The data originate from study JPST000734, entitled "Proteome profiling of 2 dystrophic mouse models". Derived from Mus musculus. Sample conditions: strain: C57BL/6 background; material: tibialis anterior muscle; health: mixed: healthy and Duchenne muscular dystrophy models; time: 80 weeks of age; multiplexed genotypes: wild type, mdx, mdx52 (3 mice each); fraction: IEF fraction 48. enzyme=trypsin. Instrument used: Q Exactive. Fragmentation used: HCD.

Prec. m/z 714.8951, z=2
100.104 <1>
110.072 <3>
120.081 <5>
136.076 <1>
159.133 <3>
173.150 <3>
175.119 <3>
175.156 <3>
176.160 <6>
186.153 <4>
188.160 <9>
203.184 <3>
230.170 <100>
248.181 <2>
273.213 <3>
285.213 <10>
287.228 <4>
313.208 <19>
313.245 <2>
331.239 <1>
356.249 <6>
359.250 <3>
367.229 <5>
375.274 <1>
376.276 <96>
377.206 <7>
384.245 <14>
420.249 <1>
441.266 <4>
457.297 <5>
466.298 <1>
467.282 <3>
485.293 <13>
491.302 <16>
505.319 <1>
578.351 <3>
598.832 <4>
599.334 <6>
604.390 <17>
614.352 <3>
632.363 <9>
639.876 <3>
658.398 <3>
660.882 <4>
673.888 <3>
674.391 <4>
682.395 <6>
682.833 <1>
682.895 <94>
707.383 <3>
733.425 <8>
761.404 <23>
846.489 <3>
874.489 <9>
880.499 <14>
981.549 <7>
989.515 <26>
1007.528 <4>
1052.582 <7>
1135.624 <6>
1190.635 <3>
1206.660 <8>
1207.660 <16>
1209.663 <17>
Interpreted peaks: 230.170 intact tag, 376.276 y1, 682.895 p-CH4SO++, 989.515 b7-CH4SO, 761.404 b5-CH4SO, 604.390 y3, 491.302 y2, 384.245 b2-CH4SO, 880.499 y5, 485.293 b3-CH4SO, 632.363 b4-CH4SO, 874.489 b6-CH4SO, 733.425 y4, 377.206 b1, 981.549 y6, 1052.582 y7, 120.081 immonium F, 359.250 y1-NH3, 420.249 a2
Hits:
#1 [TMT6plex]-M[Oxidation]ATFEIDK[TMT6plex] - 99%
Modifications: a TMT 6/10/11-plex tag on the N-terminus, oxidation on M1 and a TMT 6/10/11-plex tag on K8 | Elemental formula: C58[13C]8H107N11[15N]2O19S | Theoretical neutral mass: 1427.7736 Da | Mass error: +1.4 ppm | Intensity explained: 69% | Bond coverage: 7 of 7 | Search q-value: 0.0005 | Source protein: Insulin-degrading enzyme (Ide, Q9JHR7) | Species: Mus musculus | Precursor neutral mass: 1427.776 Da | Residues the ladder does not order: none